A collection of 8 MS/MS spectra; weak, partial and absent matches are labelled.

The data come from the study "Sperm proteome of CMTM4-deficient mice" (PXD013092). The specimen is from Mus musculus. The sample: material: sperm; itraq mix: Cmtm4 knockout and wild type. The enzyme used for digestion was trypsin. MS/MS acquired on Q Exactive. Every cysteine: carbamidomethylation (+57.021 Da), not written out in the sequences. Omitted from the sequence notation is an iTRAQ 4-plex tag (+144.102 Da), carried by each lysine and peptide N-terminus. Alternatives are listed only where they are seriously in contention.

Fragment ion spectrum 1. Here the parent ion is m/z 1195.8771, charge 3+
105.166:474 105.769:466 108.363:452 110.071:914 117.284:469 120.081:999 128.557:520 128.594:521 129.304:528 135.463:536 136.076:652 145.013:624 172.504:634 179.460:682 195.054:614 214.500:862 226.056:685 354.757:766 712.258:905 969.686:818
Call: EEMEMDPKPDLDSESWCLLGTDSCRPSL
Posterior probability: 0.30
Could also be: something else, probability 0.70
Fragment matches: none made

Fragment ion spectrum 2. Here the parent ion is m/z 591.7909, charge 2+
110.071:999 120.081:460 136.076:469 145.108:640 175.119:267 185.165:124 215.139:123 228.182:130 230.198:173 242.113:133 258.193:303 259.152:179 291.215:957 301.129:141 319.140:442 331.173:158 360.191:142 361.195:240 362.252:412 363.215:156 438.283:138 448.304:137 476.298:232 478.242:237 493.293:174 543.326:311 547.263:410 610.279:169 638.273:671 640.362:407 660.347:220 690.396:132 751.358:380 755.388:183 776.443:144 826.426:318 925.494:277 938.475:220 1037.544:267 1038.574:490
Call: no reliable match

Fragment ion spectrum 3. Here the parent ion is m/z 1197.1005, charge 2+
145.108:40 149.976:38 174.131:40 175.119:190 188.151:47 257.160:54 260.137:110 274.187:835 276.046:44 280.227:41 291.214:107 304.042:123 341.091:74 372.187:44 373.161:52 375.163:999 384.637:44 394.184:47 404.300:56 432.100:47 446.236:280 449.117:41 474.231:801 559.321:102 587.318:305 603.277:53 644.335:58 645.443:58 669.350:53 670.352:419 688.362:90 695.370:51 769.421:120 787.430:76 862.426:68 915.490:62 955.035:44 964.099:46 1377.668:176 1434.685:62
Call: no peptide assigned

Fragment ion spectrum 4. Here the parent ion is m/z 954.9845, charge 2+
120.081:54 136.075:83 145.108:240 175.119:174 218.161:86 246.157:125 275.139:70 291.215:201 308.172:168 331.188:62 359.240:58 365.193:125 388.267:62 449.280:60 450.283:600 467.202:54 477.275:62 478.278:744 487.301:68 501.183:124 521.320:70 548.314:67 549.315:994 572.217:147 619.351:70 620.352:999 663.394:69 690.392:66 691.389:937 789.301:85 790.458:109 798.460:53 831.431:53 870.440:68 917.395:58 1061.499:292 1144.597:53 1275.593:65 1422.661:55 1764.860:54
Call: not identified

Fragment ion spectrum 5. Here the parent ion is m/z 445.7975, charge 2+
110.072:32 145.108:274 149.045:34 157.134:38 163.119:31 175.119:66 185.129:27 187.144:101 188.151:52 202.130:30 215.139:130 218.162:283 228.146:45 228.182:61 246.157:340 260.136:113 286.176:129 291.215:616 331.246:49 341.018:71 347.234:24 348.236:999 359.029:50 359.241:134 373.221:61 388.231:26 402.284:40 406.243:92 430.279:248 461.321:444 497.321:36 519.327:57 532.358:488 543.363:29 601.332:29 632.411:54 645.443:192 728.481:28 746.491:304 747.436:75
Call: unassigned

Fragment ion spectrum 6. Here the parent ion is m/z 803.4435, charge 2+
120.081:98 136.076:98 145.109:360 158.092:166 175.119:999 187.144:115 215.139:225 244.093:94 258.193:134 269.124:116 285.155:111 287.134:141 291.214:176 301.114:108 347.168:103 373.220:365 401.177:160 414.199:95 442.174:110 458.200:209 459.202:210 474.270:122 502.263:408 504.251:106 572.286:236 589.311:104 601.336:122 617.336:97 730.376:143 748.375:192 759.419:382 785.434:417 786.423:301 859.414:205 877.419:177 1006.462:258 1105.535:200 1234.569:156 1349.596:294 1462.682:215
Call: no peptide assigned

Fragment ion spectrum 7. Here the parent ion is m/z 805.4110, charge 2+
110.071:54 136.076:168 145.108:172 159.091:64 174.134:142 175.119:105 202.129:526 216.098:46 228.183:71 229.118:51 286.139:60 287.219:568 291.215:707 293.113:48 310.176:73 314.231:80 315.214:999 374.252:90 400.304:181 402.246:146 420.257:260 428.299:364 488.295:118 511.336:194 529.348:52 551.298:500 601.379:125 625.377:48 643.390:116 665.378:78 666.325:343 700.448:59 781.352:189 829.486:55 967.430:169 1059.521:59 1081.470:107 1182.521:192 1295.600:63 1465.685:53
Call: no reliable match

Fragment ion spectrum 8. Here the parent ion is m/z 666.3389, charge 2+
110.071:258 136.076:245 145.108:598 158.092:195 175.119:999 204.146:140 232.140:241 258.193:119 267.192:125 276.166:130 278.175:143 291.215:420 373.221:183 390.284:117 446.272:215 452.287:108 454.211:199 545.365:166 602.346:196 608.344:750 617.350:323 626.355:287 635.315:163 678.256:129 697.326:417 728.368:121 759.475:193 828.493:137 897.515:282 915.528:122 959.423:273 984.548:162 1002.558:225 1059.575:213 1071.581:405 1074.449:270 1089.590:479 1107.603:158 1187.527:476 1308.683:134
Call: no peptide assigned